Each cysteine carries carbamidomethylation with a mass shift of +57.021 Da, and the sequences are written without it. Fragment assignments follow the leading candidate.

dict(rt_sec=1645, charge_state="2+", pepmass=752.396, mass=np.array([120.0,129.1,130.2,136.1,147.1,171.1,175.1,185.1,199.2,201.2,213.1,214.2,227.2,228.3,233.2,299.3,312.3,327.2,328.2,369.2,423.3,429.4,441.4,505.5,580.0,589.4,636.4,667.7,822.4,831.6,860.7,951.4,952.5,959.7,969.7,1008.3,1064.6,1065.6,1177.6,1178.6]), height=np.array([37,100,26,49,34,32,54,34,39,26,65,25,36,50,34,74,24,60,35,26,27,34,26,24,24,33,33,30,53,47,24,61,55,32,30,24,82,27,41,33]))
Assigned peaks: 175.1 y1; 505.5 y4; 822.4 y7; 951.4 y8; 1064.6 y9; 1177.6 y10; 589.4 y10(2+); 667.7 y12(2+); 171.1 b2; 228.3 b3; 327.2 b4; 423.3 b5-NH3; 299.3 a4; 1065.6 y9 isotope; 1178.6 y10 isotope
Rank 1: LGGVLLESDDAMKR
Probability correct: 99%
Elemental formula: C63H110N18O22S; Bonds covered: 8 of 13; Order not fixed by the main ion series: L1-G2, S8-D10, A11-K13

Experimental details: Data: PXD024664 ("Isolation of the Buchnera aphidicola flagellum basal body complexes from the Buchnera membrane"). The sample was sourced from Buchnera aphidicola str. APS (Acyrthosiphon pisum). The sample: strain: APS (symbiont of Acyrthosiphon pisum); material: Buchnera cells isolated from pea aphids; host: Acyrthosiphon pisum line LSR1, 4th instar. Protease for the digest: trypsin. The instrument was Orbitrap Fusion. MS2 resolution: low (0.5 m/z tolerance).